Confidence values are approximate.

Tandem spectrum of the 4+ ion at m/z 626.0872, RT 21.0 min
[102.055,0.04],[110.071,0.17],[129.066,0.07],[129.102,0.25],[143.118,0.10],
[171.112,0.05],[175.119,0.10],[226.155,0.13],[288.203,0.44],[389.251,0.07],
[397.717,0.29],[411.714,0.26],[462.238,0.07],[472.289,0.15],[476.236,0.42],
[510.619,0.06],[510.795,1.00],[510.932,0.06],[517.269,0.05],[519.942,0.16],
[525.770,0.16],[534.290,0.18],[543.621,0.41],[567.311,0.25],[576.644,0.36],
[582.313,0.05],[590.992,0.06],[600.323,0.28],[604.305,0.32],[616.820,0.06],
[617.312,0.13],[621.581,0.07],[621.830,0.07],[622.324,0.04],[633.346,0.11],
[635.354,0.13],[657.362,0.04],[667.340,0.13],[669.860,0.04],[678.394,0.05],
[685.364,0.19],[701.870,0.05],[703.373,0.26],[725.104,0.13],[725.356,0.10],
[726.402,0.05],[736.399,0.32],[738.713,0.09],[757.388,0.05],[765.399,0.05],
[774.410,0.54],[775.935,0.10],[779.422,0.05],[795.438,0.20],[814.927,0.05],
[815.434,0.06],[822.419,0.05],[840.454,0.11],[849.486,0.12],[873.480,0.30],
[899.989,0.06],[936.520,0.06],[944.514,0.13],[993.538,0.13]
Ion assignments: 175.12 y1, 288.20 y2, 517.27 y4, 604.31 y5, 703.37 y6, 774.41 y7, 873.48 y8, 944.51 y9, 669.86 y12²⁺, 726.40 y13²⁺, 775.94 y14²⁺, 840.45 y15²⁺, 815.43 y22³⁺, 171.11 b2, 685.36 b7, 822.42 b8, 411.71 b8²⁺, 476.24 b9²⁺, 525.77 b10²⁺, 582.31 b11²⁺, 519.94 b14³⁺, 814.93 b15²⁺, 543.62 b15³⁺, 576.64 b16³⁺, 899.99 b17²⁺, 600.32 b17³⁺, 633.35 b18³⁺, 738.71 b21³⁺, 757.39 y7-NH3, 701.87 b13-H2O²⁺, 143.12 a2, 621.58 precursor-H2O⁴⁺, 621.83 precursor-NH3⁴⁺, 102.06 E immonium, 110.07 H immonium
Peptide: GIGRETAHEVIKEHAVAVSNDLR - 99%
Chemical formula: C106H177N35O35; Precursor error: +2.0 ppm; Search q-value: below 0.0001; Protein match: Adenylosuccinate lyase (Amuc_1941, B2UNN8)

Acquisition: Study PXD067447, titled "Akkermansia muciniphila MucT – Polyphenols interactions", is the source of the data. The material is from Akkermansia muciniphila ATCC BAA-835. Sample details: strain: MucT (ATCC BAA-835); material: cells; medium: basal medium; treatment: vehicle control; time: 21 h. The peptides result from digestion with trypsin. Mass spectrometer: Orbitrap Exploris 480. Fragmentation method: HCD.